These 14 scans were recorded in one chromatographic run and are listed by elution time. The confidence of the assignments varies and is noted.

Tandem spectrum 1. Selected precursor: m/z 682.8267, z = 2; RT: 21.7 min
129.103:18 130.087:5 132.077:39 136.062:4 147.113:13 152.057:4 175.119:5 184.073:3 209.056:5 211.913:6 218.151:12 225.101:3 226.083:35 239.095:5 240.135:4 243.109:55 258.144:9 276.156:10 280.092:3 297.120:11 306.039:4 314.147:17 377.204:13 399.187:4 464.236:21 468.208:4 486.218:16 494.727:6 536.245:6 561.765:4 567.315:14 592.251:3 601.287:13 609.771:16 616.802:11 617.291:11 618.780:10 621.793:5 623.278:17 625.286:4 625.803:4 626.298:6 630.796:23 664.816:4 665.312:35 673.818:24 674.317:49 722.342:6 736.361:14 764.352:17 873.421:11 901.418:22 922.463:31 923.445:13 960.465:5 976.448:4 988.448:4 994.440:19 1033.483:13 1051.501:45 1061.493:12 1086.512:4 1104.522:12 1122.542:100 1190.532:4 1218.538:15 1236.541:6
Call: no reliable match

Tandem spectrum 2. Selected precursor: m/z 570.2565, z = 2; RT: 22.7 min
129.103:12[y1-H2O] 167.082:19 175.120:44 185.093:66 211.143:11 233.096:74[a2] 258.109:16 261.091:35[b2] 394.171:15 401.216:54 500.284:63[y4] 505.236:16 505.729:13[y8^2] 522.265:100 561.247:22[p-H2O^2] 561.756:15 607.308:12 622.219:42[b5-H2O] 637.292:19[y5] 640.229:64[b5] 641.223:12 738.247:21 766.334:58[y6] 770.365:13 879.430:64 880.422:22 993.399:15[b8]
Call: EMIEDPQQK, carrying a sodium ion in place of a proton (+21.982 Da) at an undetermined site
Probability correct: 90%
Close rivals: none
Species: Brucella abortus

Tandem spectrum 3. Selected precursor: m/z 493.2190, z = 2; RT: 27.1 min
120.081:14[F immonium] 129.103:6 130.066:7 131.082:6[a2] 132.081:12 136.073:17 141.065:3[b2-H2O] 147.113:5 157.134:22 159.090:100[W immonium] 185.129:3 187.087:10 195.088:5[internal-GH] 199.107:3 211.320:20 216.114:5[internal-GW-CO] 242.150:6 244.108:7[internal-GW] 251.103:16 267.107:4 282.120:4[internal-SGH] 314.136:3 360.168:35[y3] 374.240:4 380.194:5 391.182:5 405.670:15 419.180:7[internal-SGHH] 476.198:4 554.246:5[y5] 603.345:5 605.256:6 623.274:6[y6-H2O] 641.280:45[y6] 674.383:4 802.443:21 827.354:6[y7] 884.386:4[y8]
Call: TGWSGHHGF
Probability correct: 99%
Close rivals: none
Mass error: +3.3 ppm; Matched intensity: 55%; Bond coverage: 5 of 8; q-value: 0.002; Species: Brucella abortus

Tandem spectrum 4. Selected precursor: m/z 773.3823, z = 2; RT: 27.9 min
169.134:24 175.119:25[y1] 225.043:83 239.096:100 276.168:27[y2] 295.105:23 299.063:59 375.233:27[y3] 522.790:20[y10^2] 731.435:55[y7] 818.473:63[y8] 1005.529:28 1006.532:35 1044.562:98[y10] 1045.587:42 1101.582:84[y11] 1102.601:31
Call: TN[Deamidated]GGNGPESGTVVVTR
Probability correct: 75%
Close rivals: TNGGN[Deamidated]GPESGTVVVTR 15%
Species: Brucella abortus

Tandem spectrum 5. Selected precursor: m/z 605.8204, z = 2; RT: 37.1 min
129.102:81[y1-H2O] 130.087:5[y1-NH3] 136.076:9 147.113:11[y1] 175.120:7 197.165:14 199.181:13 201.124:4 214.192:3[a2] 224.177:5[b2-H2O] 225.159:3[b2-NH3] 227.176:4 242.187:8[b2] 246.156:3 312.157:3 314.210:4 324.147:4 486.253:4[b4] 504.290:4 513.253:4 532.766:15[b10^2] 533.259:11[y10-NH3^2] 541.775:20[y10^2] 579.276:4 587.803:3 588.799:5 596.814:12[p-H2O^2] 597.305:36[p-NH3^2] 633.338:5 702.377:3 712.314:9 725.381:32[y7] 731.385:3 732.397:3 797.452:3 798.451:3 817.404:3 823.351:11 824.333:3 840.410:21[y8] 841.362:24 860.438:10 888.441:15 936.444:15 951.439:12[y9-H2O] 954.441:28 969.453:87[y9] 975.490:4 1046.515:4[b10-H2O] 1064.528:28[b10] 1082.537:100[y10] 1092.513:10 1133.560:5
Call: KIEDLVGADTK + a sodium ion in place of a proton (+21.982 Da) (site open)
Probability correct: 90%
Close rivals: none
Species: Brucella abortus

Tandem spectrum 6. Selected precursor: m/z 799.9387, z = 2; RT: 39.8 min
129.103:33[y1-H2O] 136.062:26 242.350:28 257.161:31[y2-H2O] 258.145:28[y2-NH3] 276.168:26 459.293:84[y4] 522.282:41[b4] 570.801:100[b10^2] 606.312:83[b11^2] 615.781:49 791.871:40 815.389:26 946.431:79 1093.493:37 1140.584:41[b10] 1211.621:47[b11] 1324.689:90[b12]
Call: HIRN[Deamidated]GIVAYDALQK
Probability correct: 85%
Close rivals: none
Mass error: +3.3 ppm; Matched intensity: 65%; Bond coverage: 4 of 13; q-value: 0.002; Species: Brucella abortus

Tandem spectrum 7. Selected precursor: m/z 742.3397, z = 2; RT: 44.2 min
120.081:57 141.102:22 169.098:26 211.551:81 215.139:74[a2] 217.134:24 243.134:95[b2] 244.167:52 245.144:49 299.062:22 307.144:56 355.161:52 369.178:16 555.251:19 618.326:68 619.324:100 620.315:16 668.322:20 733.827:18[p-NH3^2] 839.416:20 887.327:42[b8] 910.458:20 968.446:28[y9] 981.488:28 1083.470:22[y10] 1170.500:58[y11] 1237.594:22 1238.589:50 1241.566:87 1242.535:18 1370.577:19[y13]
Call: IEASDAYDLHGTAV with a sodium ion in place of a proton (+21.982 Da) (unlocalised)
Probability correct: 40%
Close rivals: none

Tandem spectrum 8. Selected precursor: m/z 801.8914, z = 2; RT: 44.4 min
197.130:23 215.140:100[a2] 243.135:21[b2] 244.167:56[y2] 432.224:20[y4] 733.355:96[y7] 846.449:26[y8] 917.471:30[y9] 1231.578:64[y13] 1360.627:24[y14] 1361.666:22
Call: EIEGGAEAITAEGMPK
Probability correct: 90%
Close rivals: none
Mass error: +4.7 ppm; Matched intensity: 91%; Bond coverage: 7 of 15; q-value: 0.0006; Species: Brucella abortus

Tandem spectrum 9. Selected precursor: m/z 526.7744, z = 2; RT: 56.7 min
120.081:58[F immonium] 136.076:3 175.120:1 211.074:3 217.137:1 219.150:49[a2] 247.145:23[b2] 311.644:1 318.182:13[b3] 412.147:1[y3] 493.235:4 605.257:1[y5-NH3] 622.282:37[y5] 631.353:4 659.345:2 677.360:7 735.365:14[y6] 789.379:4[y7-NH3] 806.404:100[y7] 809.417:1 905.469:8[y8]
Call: FVALPINQE + a sodium ion in place of a proton (+21.982 Da) (site open)
Probability correct: 90%
Close rivals: none
Species: Brucella abortus

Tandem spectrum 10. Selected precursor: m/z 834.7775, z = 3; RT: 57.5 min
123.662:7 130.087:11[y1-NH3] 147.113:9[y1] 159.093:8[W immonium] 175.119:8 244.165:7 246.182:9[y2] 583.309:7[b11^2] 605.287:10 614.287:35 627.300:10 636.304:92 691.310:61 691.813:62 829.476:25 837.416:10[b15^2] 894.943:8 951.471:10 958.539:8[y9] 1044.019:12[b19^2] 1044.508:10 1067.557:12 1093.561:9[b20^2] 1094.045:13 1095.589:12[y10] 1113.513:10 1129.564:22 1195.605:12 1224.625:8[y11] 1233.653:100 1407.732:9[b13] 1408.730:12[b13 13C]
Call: IN[Deamidated]GNEIRPGNVIEHEGGLWVAVK
Probability correct: 75%
Close rivals: INGN[Deamidated]EIRPGNVIEHEGGLWVAVK 5%
Same sequence; the site is what is uncertain.

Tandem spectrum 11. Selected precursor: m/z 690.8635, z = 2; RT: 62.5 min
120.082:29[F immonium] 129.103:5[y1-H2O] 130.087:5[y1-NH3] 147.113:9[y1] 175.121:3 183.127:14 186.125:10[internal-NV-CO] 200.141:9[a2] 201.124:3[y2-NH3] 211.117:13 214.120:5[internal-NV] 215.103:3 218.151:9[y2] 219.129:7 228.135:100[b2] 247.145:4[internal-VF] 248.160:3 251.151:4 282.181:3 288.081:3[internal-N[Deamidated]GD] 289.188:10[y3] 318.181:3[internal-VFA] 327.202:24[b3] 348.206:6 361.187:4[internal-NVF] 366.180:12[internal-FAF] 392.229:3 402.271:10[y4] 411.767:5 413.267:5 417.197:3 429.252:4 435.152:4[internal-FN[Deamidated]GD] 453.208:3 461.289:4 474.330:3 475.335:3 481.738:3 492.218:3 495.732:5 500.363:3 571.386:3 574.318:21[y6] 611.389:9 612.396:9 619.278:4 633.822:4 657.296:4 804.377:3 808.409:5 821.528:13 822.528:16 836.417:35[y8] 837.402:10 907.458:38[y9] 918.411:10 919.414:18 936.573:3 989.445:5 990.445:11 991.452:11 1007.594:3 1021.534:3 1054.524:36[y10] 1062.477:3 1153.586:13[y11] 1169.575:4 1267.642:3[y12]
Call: INVFAFN[Deamidated]GDIAAK
Probability correct: 98%
Close rivals: none
Mass error: +2.8 ppm; Matched intensity: 61%; Bond coverage: 10 of 12; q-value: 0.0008; Species: Brucella abortus

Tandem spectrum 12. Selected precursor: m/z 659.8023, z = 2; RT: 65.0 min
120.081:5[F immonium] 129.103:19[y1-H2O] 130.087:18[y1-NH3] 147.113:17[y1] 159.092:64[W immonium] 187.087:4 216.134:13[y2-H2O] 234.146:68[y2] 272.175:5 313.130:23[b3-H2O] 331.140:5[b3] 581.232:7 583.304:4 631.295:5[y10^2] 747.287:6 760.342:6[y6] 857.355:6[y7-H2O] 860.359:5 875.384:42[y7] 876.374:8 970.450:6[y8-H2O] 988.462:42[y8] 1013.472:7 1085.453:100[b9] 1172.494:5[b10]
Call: GSWLDIEFDSK with a sodium ion in place of a proton (+21.982 Da) (unlocalised)
Probability correct: 90%
Close rivals: none
Species: Brucella abortus

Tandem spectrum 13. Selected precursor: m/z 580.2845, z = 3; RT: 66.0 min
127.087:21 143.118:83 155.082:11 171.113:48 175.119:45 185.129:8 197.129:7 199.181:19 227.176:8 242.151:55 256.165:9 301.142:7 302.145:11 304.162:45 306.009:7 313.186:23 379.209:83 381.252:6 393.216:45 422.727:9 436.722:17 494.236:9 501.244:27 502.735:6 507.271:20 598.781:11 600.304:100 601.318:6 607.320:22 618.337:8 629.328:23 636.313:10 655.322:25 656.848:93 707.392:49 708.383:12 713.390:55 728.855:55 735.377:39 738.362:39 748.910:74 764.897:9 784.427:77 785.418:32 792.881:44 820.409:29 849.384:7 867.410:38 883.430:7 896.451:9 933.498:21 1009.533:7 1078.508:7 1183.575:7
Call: unknown

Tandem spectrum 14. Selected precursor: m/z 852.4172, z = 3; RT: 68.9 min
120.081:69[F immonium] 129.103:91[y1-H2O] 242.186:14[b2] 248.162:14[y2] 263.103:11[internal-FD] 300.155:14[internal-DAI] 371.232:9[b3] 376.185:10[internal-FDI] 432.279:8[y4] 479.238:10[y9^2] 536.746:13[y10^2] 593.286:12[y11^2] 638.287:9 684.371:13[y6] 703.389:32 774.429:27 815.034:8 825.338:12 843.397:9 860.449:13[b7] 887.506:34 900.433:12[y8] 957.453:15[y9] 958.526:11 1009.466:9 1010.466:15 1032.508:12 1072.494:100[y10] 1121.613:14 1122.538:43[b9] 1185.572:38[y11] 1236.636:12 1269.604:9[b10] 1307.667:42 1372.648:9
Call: IKENFDIFDFTLN[Deamidated]GTDHDAITK
Probability correct: 90%
Close rivals: none
Mass error: +2.7 ppm; Matched intensity: 67%; Bond coverage: 12 of 21; Species: Brucella abortus

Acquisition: Organism: Brucella abortus. The sample: strain: 104-M; material: cells. enzyme=trypsin. The experiment used Q Exactive as its mass spectrometer.